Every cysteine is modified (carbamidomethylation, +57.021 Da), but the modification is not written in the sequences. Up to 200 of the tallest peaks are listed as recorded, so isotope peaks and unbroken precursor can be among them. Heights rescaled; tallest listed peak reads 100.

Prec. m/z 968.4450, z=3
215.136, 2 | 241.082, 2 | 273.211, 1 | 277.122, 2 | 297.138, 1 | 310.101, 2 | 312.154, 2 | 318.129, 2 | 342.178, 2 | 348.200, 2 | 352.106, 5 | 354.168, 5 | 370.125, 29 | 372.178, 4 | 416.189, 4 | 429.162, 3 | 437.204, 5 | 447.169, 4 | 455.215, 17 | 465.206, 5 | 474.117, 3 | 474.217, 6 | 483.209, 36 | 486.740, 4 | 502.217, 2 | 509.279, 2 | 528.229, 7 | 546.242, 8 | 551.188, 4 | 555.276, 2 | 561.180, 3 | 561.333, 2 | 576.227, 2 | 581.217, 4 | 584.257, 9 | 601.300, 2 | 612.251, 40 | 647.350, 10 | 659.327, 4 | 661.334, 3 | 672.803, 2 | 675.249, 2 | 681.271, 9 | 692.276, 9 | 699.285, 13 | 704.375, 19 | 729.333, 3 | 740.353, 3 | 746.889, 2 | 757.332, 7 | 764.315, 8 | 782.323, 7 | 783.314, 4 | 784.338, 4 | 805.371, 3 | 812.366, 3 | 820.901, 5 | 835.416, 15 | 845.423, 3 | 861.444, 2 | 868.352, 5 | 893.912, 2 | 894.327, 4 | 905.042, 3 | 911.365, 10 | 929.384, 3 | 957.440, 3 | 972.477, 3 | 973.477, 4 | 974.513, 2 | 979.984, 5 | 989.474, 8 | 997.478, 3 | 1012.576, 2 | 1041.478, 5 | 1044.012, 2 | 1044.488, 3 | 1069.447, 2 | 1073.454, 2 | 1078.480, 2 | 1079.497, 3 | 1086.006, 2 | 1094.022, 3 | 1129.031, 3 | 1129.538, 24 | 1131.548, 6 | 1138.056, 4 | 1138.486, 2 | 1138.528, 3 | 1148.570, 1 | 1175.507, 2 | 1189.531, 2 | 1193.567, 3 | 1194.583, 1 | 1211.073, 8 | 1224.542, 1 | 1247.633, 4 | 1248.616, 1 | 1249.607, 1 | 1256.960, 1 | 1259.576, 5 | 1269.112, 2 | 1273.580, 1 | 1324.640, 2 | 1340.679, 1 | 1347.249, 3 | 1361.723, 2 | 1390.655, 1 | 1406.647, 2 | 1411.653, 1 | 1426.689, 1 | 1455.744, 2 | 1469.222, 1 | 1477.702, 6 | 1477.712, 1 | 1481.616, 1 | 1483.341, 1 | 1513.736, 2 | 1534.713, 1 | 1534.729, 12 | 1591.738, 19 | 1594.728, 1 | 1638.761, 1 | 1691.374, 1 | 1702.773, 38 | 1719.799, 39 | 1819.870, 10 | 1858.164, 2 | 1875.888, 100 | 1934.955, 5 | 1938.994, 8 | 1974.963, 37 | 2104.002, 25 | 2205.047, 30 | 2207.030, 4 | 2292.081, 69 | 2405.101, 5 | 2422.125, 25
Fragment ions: 647.350 -> y5, 704.375 -> y6, 835.416 -> y7, 972.477 -> y8, 486.740 -> y8^2, 1259.576 -> y11, 1406.647 -> y12, 1477.702 -> y13, 1534.729 -> y14, 1591.738 -> y15, 1719.799 -> y16, 1875.888 -> y18, 1974.963 -> y19, 2104.002 -> y20, 2205.047 -> y21, 2292.081 -> y22, 1211.073 -> y23^2, 241.082 -> b2, 370.125 -> b3, 483.209 -> b4, 612.251 -> b5, 699.285 -> b6, 929.384 -> b8, 1702.773 -> y16-NH3, 1094.022 -> y21-H2O^2, 465.206 -> b4-H2O, 681.271 -> b6-H2O, 782.323 -> b7-H2O, 783.314 -> b7-NH3, 911.365 -> b8-H2O, 455.215 -> a4, 584.257 -> a5, 318.129 -> internal-EST, 342.178 -> internal-GVQG, 354.168 -> internal-EEL-H2O, 372.178 -> internal-EEL
Top candidate: [Gln->pyro-Glu]-QEELESTEVGVQGGAFEGTHMGPFVER (near certain)
Chemical formula: C125H187N33O45S
Precursor error: +1.8 ppm
Bond coverage: 18 of 26
Species: Homo sapiens
Order not fixed by the main ion series: Q1-E2, G10-V11, E17-T19, P23-R27

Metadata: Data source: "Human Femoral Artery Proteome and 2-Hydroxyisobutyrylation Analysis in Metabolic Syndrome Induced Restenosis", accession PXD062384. Sample source (organism): Homo sapiens. Proteolytic enzyme: trypsin. Note that the instrument was timsTOF Pro. Fragments with a clear isotope pattern were recalculated as singly charged ions.